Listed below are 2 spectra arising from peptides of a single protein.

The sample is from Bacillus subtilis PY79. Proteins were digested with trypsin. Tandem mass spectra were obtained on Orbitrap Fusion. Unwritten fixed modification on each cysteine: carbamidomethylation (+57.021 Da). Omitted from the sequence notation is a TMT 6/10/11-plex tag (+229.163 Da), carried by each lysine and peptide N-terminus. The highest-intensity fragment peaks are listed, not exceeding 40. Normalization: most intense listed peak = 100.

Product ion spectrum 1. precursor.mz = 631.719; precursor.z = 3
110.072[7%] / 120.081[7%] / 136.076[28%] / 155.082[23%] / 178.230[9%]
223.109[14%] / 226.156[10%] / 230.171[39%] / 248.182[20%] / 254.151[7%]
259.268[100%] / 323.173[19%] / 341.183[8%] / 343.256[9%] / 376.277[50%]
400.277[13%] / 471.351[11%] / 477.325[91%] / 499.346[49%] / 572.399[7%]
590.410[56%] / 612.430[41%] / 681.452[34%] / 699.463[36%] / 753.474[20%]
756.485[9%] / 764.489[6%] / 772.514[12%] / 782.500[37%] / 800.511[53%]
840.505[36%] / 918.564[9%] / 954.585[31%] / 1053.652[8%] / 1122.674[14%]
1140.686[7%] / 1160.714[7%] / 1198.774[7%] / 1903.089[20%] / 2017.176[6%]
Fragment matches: 136.076: imm Y, 155.082: PG internal, 230.171: intact tag, 254.151: PGV internal, 341.183: PGVS internal, 343.256: b1, 376.277: y1, 400.277: b2, 471.351: a3, 477.325: y2, 499.346: b3, 572.399: y3-H2O, 590.410: y3, 612.430: b4, 681.452: b5-H2O, 699.463: b5, 753.474: y4, 772.514: a6, 782.500: b6-H2O, 800.511: b6, 840.505: y5, 954.585: b8, 1053.652: b9, 1122.674: b10-H2O, 1140.686: b10
First choice: LGVISTPGVSYLTK - 99%

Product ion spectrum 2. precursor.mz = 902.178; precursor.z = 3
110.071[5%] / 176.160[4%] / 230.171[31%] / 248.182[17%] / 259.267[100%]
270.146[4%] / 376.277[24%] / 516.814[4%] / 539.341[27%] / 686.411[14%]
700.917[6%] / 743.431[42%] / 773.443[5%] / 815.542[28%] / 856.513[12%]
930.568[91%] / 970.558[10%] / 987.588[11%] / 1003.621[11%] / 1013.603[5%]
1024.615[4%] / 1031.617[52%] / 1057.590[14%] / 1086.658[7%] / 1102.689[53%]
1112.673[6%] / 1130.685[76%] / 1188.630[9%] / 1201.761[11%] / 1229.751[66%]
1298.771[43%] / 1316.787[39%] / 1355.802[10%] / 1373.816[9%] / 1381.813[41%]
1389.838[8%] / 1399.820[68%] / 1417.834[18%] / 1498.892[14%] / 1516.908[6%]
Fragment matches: 230.171: intact tag, 376.277: y1, 539.341: y2, 686.411: y3, 743.431: y4, 815.542: b3, 856.513: y5, 930.568: b4, 970.558: y6, 1003.621: a5, 1013.603: b5-H2O, 1031.617: b5, 1057.590: y7, 1102.689: a6, 1112.673: b6-H2O, 1130.685: b6, 1188.630: y8, 1201.761: a7, 1229.751: b7, 1298.771: b8-H2O, 1316.787: b8, 1389.838: a9, 1399.820: b9-H2O, 1417.834: b9, 1498.892: b10-H2O, 1516.908: b10
First choice: LKDDTVVSTVMSNLGFYK - 99%

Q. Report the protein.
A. Phosphoglucosamine mutase (glmM, O34824).

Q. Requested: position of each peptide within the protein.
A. LGVISTPGVSYLTK (74-87), LKDDTVVSTVMSNLGFYK (275-292).

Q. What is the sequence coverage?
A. Out of 448 residues, 32; that is 7%.